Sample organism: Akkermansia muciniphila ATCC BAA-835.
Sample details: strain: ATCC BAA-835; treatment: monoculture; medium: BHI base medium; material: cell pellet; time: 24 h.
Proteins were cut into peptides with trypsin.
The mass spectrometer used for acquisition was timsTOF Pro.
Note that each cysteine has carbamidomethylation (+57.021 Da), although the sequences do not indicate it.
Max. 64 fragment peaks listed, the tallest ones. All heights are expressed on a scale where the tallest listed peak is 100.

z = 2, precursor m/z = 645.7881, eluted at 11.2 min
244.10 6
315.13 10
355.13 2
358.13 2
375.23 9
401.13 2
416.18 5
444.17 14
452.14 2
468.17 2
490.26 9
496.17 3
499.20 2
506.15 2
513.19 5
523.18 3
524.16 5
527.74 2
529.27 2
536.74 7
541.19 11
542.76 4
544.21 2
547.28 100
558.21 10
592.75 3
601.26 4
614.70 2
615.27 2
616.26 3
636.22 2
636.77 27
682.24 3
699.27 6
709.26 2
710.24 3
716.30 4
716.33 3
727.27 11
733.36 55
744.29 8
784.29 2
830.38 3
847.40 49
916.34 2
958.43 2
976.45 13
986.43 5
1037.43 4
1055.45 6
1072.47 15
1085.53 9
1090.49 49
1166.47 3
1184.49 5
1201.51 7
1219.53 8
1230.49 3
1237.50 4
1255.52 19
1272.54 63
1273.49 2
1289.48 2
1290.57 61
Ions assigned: 375.23 (y3 +TVR), 490.26 (y4 +D), 547.28 (y5 +G), 733.36 (y6 +W), 847.40 (y7 +N), 976.45 (y8 +E), 1090.49 (y9 +N), 1219.53 (y10 +E), 315.13 (b3 +AEN), 444.17 (b4 +E), 558.21 (b5 +N), 744.29 (b6 +W), 916.34 (b8 +GD), 529.27 (y5-H2O), 716.33 (y6-NH3), 830.38 (y7-NH3), 958.43 (y8-H2O), 1072.47 (y9-H2O), 536.74 (y9-H2O^2), 541.19 (b5-NH3), 727.27 (b6-NH3), 784.29 (b7-NH3), 416.18 (a4), 716.30 (a6), 1290.57 (p), 544.21 (int NENW)
Match: AENENWGDTVR [confident]
Mods: none | Formula: C53H79N17O21 | Error: -1.5 ppm | Matched intensity: 67% | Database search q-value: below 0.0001 | Protein: Rhomboid family protein (Amuc_0787, B2UQ86) | Location: 3-13 | Organism: Akkermansia muciniphila | Precursor neutral mass: 1289.562 Da | Stretches of unproven order: T9-R11